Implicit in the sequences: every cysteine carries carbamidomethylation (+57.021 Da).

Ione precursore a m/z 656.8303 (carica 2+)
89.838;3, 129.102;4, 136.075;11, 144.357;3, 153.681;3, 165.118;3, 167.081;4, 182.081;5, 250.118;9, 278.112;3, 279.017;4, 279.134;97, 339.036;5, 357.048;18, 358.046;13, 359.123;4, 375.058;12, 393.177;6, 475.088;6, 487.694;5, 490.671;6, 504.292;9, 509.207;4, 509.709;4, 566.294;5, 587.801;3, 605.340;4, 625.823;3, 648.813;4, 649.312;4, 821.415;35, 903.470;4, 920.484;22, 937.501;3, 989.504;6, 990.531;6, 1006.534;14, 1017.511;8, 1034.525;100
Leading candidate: RSFITTDVNPY
ID confidence: 0.99
Elemental formula: C59H89N15O19
Precursor mass error: +0.1 ppm
Matched intensity: 66%
Bond coverage: 6 of 10
From protein: Leucine--tRNA ligase, cytoplasmic (LARS1, Q9P2J5)
Location: 203-213
Residues whose order the peaks leave open: R1-I4, T6-D7
Labelled peaks: 136.075 is Y immonium; 182.081 is y1; 279.134 is y2; 393.177 is y3; 504.292 is b4; 566.294 is b10++; 605.340 is b5; 821.415 is b7; 920.484 is b8; 1006.534 is a9; 1034.525 is b9

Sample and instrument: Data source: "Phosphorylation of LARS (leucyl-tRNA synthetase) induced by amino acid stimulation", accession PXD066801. The material is from Homo sapiens. Experimental condition: strain: HEK293T; material: cells; genotype: overexpression of FLAG-tagged LARS; extract: anti-FLAG affinity purification, in-gel digest of LARS band. Digest: trypsin. MS used: Orbitrap Eclipse.